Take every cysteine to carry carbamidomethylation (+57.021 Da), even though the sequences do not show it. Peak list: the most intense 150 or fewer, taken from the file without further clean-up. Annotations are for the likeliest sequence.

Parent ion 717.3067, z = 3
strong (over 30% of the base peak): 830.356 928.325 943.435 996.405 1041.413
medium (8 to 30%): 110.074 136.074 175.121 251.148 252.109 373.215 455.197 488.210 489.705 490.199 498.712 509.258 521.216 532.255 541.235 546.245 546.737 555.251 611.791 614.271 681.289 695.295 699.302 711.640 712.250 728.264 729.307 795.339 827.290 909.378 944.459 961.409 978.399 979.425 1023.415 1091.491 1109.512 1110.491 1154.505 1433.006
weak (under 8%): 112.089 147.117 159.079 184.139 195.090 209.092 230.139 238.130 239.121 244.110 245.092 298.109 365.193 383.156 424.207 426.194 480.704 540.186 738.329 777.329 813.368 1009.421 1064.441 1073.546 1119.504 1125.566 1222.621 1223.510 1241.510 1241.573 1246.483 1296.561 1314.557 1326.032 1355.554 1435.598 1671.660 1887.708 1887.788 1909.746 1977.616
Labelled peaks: 1041.413 (y9), 928.325 (y8), 996.405 (b11), 943.435 (y9-H3PO4), 830.356 (y8-H3PO4), 978.399 (b11-H2O), 555.251 (b12 2+), 1109.512 (b12), 251.148 (b2), 827.290 (y7), 712.250 (y6), 110.074 (imm. H), 681.289 (b7), 498.712 (b11 2+), 489.705 (b11-H2O 2+), 614.271 (y6-H3PO4), 1091.491 (b12-H2O), 521.216 (y9 2+), 795.339 (b9), 252.109 (int HN), 373.215 (y3), 729.307 (y7-H3PO4), 909.378 (b10), 1023.415 (y9-H2O), 711.640 (prec-NH3 3+), 546.737 (b12-NH3 2+), 546.245 (b12-H2O 2+), 455.197 (b10 2+), 611.791 (b13 2+), 490.199 (b11-NH3 2+), 1154.505 (y10), 738.329 (b8), 365.193 (b3), 777.329 (b9-H2O), 1355.554 (y12), 1223.510 (y11-H2O), 1241.510 (y11)
Top hit: LHNSGGDGGNSILTDGDS(+79.97)PEK
Conf.: 99%
Runners-up: none close
Mods: phosphorylation on S18
Molecular formula: C83H133N26O39P
Precursor error: +1.0 ppm
Backbone bonds with an ion: 12 of 20
Residues whose order the peaks leave open: L1-H2, S4-D7, G16-S18, P19-K21

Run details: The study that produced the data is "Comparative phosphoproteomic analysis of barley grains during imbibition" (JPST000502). The proteins underwent trypsin digestion. For these measurements the instrument was TripleTOF 5600.